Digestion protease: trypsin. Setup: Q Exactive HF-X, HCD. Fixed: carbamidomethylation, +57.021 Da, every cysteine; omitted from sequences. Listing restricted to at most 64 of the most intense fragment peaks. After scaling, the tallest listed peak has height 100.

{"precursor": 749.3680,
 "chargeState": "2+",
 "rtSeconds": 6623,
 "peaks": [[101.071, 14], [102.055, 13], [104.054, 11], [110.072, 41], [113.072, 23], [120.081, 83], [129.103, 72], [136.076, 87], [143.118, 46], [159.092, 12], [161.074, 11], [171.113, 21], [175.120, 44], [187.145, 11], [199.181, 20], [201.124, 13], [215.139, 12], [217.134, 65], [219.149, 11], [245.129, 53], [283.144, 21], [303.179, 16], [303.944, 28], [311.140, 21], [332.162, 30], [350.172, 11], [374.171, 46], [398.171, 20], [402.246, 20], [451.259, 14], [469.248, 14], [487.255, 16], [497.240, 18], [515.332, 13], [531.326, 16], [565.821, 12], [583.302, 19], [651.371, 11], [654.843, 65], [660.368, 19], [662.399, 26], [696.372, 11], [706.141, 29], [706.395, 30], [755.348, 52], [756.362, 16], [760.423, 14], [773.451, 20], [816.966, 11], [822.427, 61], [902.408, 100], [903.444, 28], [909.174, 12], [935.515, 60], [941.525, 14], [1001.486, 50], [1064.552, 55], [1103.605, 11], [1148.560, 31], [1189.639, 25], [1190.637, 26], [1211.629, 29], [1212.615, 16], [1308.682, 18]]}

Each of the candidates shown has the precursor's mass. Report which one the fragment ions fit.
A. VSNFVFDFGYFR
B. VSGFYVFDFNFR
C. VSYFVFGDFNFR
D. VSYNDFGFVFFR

Answer: C (VSYFVFGDFNFR). Number of matched b and y ions: 1 for A, 2 for B, 8 for C and 4 for D.

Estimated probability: 90%
Marked peaks:
ion	m/z
Imm-F	120.081
Imm-Y	136.076
y1	175.120
b3-H2O	332.162
b3	350.172
internal SYF	398.171
a4	469.248
b4	497.240
y4	583.302
y6	755.348
y7	902.408
y8	1001.486
y9	1148.560